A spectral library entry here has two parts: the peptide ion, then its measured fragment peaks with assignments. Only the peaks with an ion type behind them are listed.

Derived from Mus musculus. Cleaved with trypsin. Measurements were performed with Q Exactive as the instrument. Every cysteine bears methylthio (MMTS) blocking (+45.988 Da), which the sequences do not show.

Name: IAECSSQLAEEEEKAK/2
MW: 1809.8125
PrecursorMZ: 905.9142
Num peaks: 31
129.103 31 y1-H2O
147.113 11 y1
157.134 40 a2
185.129 76 b2
201.087 29 int(AE)
216.098 11 int(SQ)
218.151 19 y2
314.171 43 b3
329.182 9 int(SQL)
346.246 23 y3
350.084 11 int(AEC)
475.287 20 y4
604.328 19 y5
674.831 12 y12 2+
733.373 29 y6
749.336 17 y13 2+
765.286 17 b7
804.848 10 y14-H2O 2+
813.856 20 y14 2+
849.369 22 y15 2+
862.417 40 y7
933.453 100 y8
1046.541 58 y9
1157.577 14 y10-NH3
1174.601 24 y10
1261.631 40 y11
1348.665 38 y12
1480.635 9 y13-NH3
1497.659 29 y13
1498.653 30 y13 M+1
1626.717 16 y14
Probability correct: 0.99

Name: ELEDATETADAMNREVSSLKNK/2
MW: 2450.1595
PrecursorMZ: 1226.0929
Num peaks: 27
215.139 10 a2
261.156 20 y2
389.251 14 y3
469.197 9 b4-H2O
502.338 7 y4
589.370 6 y5
641.283 8 b6-H2O
676.398 12 y6
688.876 6 y12 2+
770.330 6 b7-H2O
832.427 6 y15 2+
982.986 20 y18 2+
983.491 28 y18 2+ M+1
1040.502 8 y19 2+
1075.446 8 b10
1144.536 10 b21-NH3 2+
1153.042 14 b21 2+
1217.092 43 precursor-H2O 2+
1217.585 100 precursor-NH3 2+
1376.729 27 y12
1491.756 6 y13
1562.803 6 y14
1663.860 9 y15
1775.846 7 y16-NH3
1792.887 7 y16
2062.978 8 y19-NH3
2192.051 6 y20-NH3
Probability correct: 0.99

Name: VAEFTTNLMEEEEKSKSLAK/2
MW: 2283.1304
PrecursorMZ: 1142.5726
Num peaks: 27
171.113 57 b2
201.087 17 int(AE)
218.151 22 y2
249.124 19 int(FT)
300.156 82 b3
331.234 17 y3
418.266 40 y4
430.232 17 int(TTNL)
546.362 19 y5
631.308 20 b6-H2O
633.394 46 y6
761.493 33 y7
876.448 45 b8
890.529 16 y8
984.493 16 y17-NH3 2+
993.005 35 y17 2+
1019.578 26 y9
1057.517 22 y18 2+
1133.563 36 precursor-H2O 2+
1134.065 61 precursor-NH3 2+
1148.621 37 y10
1277.658 68 y11
1408.697 100 y12
1521.786 45 y13
1635.828 41 y14
1736.860 54 y15
1837.909 40 y16
Probability correct: 0.99

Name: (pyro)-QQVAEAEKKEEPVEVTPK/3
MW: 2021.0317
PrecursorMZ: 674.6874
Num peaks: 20
147.113 20 y1
201.087 28 int(AE)
201.123 44 int(VT)
212.104 22 a2
226.155 21 y2-H2O
229.119 30 int(VE)
240.098 88 b2
244.166 94 y2
272.124 16 int(AEA)
311.172 37 a3
339.167 100 b3
345.215 30 y3
385.227 16 y7 2+
410.203 30 b4
742.403 41 y13 2+
769.445 57 y7
806.927 34 y14 2+
842.446 56 y15 2+
1027.536 20 y9
1155.628 18 y10
Probability correct: 0.99